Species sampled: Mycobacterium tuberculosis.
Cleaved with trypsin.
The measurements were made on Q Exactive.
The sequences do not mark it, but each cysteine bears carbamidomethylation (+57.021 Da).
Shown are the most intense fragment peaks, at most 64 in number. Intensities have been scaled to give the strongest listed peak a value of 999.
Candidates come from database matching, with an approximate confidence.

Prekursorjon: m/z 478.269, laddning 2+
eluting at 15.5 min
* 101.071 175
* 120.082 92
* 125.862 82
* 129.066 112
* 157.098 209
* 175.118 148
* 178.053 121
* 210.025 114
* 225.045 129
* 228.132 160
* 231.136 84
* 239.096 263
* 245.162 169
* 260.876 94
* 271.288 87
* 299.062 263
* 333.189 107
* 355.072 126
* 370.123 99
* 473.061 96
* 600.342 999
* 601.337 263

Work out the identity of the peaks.
| m/z | ion |
|---|---|
| 175.118 | y1 |
| 333.189 | y3 |
| 600.342 | y6 |
| 157.098 | b2 |
| 228.132 | b3 |
| 129.066 | internal GA |
| 101.071 | immonium Q |

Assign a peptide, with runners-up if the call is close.
- VGAQPGLSAR (confidence 0.99)

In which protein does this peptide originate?
Probable arabinosyltransferase A (embA, P9WNL9), residues 179 to 188.

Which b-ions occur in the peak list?
b2 and b3.

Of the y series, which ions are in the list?
y1, y3 and y6.

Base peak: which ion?
mz=600.342; ion=y6; description=the last 6 residues (PGLSAR), charge 1+